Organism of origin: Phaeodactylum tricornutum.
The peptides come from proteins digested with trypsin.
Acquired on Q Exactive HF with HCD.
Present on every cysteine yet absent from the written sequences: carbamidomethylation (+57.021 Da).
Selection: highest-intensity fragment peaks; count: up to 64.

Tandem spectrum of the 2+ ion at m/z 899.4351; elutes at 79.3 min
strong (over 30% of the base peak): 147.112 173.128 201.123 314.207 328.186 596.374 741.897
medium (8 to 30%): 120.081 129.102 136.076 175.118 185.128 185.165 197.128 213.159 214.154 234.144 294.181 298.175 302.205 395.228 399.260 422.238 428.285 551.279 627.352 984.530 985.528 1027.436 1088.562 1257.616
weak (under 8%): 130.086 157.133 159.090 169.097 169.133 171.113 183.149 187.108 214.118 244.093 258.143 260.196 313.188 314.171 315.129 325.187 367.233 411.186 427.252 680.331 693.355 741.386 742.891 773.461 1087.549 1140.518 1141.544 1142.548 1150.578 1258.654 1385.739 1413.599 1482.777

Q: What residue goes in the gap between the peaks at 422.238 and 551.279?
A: The match is glutamate (E): gap 129.041, residue mass 129.043.

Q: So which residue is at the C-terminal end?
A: K (lysine).

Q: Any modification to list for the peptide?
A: No, none to report.

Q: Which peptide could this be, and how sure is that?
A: SILAADSIDMTEEFQK - 0.99

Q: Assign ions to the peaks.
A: 120.08 immonium F | 129.10 y1-H2O | 130.09 y1-NH3 | 147.11 y1 | 173.13 a2 | 201.12 b2 | 258.14 y2-NH3 | 314.21 b3 | 367.23 b4-H2O | 422.24 y3 | 551.28 y4 | 1027.44 y8 | 1140.52 y9

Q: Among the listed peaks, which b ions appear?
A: b2 and b3.